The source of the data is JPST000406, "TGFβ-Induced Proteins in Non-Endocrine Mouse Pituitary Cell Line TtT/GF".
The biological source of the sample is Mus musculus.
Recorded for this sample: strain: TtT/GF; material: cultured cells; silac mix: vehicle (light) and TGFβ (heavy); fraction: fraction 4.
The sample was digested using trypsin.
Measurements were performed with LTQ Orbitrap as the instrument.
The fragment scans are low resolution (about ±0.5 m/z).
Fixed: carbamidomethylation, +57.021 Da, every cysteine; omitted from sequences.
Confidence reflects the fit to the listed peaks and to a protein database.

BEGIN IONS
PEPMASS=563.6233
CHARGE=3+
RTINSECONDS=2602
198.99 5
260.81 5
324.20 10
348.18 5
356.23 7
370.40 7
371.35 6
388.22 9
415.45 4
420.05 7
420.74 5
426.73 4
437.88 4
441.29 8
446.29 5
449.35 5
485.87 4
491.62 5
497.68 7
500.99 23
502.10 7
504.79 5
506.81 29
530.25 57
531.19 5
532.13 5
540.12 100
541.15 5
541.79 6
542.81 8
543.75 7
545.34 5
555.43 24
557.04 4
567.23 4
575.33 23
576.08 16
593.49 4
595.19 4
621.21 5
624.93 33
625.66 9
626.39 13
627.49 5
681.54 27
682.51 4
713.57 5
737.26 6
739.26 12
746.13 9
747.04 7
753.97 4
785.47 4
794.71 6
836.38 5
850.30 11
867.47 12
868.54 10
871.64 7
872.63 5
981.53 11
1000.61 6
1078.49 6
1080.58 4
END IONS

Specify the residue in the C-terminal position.
That is lysine (K).

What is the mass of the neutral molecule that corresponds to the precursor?
1687.848 Da [(m/z − 1.00728) × 3].

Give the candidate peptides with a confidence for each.
TPEIVAPESAHAAFDK(+6.02) [0.99]

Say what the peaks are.
ion	m/z
y3	415.45
y8^2+	426.73
y9	981.53
y10	1078.49
y10^2+	540.12
y11^2+	575.33
y12^2+	624.93
y13^2+	681.54
y14^2+	746.13
y15^2+	794.71
y15^3+	530.25
b4	441.29

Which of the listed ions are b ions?
b4.

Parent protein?
Sphingosine-1-phosphate lyase 1 (Sgpl1, Q8R0X7), residues 232 to 247.

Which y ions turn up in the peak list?
y3, y8, y9, y10, y11, y12, y13, y14 and y15.

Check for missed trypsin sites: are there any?
No.